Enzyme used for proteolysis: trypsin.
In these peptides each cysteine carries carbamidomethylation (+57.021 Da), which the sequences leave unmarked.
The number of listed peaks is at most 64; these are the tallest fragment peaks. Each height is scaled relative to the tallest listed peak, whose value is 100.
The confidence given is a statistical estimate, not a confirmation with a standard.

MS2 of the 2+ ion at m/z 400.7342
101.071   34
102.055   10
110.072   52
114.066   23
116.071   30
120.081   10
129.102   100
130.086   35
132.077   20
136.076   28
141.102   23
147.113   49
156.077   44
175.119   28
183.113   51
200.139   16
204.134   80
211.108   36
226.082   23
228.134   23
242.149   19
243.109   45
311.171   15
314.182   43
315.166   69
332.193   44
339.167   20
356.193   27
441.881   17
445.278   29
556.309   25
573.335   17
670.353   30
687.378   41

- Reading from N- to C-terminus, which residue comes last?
  Lysine, i.e. K.

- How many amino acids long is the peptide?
  The peptide is 7 residues long.

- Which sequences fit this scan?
  LNQLQGK
Match probability: 99%

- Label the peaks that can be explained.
  * 147.113 = y1+
* 204.134 = y2+
* 332.193 = y3+
* 445.278 = y4+
* 573.335 = y5+
* 687.378 = y6+
* 228.134 = b2+
* 356.193 = b3+
* 129.102 = y1-H2O+
* 130.086 = y1-NH3+
* 314.182 = y3-H2O+
* 315.166 = y3-NH3+
* 556.309 = y5-NH3+
* 670.353 = y6-NH3+
* 211.108 = b2-NH3+
* 339.167 = b3-NH3+
* 200.139 = a2+
* 242.149 = internal QL
* 243.109 = internal NQ
* 101.071 = imm. Q

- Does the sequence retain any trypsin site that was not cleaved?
  No missed cleavages.

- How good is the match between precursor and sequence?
  The error is -1.7 ppm, given a calculated m/z of 400.7349.

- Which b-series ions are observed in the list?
  b2 and b3.

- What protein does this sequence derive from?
  Serotransferrin (Tf, P12346), residues 128 to 134; number of other genes with the same peptide: 3.